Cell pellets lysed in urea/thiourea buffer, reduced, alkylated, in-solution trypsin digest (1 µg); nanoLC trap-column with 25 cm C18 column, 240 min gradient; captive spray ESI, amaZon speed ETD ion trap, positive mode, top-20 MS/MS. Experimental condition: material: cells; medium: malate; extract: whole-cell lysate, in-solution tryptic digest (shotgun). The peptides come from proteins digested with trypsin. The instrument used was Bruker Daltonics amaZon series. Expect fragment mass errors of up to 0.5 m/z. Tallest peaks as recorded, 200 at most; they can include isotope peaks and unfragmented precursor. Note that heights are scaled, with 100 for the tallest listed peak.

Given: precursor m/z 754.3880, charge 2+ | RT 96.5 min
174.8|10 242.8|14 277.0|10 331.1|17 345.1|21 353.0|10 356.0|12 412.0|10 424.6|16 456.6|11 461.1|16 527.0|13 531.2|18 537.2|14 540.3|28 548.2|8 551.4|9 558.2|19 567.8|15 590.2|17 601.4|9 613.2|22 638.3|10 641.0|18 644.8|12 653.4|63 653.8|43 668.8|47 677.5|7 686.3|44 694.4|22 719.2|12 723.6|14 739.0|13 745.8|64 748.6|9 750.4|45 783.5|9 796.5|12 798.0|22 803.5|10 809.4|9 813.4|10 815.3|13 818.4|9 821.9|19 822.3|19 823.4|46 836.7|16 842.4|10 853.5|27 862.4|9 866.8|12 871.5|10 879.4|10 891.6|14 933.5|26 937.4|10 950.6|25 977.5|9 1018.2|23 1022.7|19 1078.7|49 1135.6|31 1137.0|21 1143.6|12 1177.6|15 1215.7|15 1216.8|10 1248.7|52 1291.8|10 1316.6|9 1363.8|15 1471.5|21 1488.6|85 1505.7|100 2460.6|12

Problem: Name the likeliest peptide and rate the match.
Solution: AMGLGGAQGAYEAALK (very high, 99%)

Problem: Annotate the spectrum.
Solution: 331.1 is y3; 345.1 is a4; 412.0 is y8^2+ or b5-H2O; 531.2 is y5; 540.3 is b7-H2O; 558.2 is b7; 653.4 is y14^2+; 677.5 is y6-NH3; 686.3 is b8; 694.4 is y6; 719.2 is y15^2+; 745.8 is precursor-H2O^2+; 796.5 is b10-H2O; 822.3 is y8; 933.5 is y9-NH3; 950.6 is y9; 977.5 is b11; 1078.7 is y11; 1135.6 is y12; 1177.6 is b13; 1248.7 is y13

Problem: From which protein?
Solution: Cyclohexane-1-carbonyl-CoA dehydrogenase (acdA3, A0A975BLG8), residues 251 to 266.

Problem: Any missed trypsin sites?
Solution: Missed cleavages: none.